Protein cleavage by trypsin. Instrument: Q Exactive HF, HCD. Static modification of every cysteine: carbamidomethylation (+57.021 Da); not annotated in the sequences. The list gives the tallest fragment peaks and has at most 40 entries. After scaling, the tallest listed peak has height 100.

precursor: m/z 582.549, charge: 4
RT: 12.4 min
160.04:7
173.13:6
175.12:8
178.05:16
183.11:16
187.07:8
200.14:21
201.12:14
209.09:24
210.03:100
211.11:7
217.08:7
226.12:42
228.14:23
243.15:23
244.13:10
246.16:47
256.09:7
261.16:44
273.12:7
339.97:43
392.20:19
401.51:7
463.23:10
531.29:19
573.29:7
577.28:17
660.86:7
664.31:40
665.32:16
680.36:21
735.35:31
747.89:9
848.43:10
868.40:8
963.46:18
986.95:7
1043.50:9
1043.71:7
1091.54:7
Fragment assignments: 261.16 is y2 +NK, 392.20 is y3 +M, 463.23 is y4 +A, 577.28 is y5 +N, 664.31 is y6 +S, 735.35 is y7 +A, 848.43 is y8 +L, 963.46 is y9 +D, 747.89 is y14^2+, 228.14 is b2 +IN, 243.15 is y2-H2O, 244.13 is y2-NH3, 211.11 is b2-NH3, 200.14 is a2, 273.12 is internal ASN
Peptide call: INKSENFSSKTKDLASNAMNK
Estimated confidence: 99%
Other contenders: none
Modifications: none
Formula: C97H163N29O35S
Intensity explained: 39%
Backbone bonds with an ion: 10 of 20
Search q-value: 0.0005
Order not fixed by the main ion series: I1-N2, K3-F7, S8-K12, N20-K21